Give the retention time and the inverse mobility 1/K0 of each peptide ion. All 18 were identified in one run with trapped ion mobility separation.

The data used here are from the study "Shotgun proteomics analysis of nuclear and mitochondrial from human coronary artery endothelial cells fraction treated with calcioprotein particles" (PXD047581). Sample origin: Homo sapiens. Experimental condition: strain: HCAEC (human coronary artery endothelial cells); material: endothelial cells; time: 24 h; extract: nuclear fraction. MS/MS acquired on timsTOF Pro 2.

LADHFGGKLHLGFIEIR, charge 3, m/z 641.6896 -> 1/K0 0.914, RT 35.8 min
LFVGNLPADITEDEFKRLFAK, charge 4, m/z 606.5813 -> 1/K0 0.870, RT 49.7 min
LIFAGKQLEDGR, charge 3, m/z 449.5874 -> 1/K0 0.767, RT 20.7 min
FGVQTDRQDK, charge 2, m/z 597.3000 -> 1/K0 0.900, RT 8.4 min
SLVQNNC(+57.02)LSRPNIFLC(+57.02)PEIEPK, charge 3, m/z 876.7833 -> 1/K0 0.959, RT 40.3 min
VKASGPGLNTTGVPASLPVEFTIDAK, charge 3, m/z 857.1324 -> 1/K0 0.956, RT 42.9 min
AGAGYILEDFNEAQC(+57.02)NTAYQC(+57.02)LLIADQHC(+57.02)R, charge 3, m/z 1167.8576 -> 1/K0 1.095, RT 45.2 min
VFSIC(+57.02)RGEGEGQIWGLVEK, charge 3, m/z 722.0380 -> 1/K0 0.872, RT 39.4 min
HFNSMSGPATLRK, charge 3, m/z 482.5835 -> 1/K0 0.816, RT 10.5 min
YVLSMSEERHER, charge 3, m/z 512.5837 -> 1/K0 0.771, RT 11.2 min
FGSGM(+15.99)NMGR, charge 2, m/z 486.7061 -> 1/K0 0.798, RT 8.8 min
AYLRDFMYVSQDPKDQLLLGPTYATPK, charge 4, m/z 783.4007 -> 1/K0 1.013, RT 43.2 min
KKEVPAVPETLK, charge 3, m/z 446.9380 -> 1/K0 0.820, RT 12.4 min
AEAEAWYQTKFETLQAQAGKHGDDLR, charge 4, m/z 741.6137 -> 1/K0 0.942, RT 29.8 min
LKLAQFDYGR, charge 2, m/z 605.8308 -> 1/K0 0.925, RT 23.2 min
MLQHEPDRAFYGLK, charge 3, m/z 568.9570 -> 1/K0 0.847, RT 19.1 min
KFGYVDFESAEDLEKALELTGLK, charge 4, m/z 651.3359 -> 1/K0 0.894, RT 50.6 min
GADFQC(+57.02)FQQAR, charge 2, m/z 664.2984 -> 1/K0 0.907, RT 18.3 min